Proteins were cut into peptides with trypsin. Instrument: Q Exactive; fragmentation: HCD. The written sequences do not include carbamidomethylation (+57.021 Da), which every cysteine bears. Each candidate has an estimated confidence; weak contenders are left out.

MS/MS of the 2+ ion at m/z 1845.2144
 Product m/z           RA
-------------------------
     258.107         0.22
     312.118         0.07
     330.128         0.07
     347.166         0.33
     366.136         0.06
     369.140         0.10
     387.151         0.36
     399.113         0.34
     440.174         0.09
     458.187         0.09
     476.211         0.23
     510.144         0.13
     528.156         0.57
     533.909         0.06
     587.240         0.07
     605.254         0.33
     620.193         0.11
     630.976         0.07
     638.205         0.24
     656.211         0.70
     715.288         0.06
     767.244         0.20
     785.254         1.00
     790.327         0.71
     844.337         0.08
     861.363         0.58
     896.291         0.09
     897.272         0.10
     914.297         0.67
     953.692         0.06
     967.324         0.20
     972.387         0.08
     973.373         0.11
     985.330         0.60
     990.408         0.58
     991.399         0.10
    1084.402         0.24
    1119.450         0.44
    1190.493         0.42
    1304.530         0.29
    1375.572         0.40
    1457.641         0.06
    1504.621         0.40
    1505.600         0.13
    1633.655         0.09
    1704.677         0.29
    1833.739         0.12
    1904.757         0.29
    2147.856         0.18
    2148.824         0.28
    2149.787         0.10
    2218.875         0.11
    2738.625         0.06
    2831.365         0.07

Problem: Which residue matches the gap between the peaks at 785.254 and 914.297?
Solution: Gap 129.043: glutamate (E), residue mass 129.043.

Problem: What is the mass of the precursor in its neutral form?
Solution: It is 3688.414 Da, since (m/z − 1.00728) × 2 gives that value.

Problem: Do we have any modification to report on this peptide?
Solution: Yes. Modification(s): cyclisation to pyroglutamate on the N-terminus.

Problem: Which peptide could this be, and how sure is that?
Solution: (pyro)-QDGDEQEEAVEEEAGGEAEAEEANAEEAGQEEDGR 0.99

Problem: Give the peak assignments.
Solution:
y3	347.17
y4	476.21
y5	605.25
y7	790.33
y8	861.36
y9	990.41
y10	1119.45
y11	1190.49
y12	1304.53
y13	1375.57
y14	1504.62
y15	1633.66
y16	1704.68
y17	1833.74
y18	1904.76
y21	2147.86
y22	2218.88
b4	399.11
b5	528.16
b6	656.21
b7	785.25
b8	914.30
b9	985.33
b10	1084.40
y5-H2O	587.24
y6-H2O	715.29
y8-NH3	844.34
y9-H2O	972.39
y9-NH3	973.37
b5-H2O	510.14
b6-H2O	638.21
b7-H2O	767.24
b8-H2O	896.29
b8-NH3	897.27
b9-H2O	967.32
int EQ	258.11
int EEA-H2O	312.12
int EEA	330.13
int EQE-H2O	369.14
int EQE	387.15
int QEEA	458.19

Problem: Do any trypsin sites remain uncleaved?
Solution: Zero missed sites.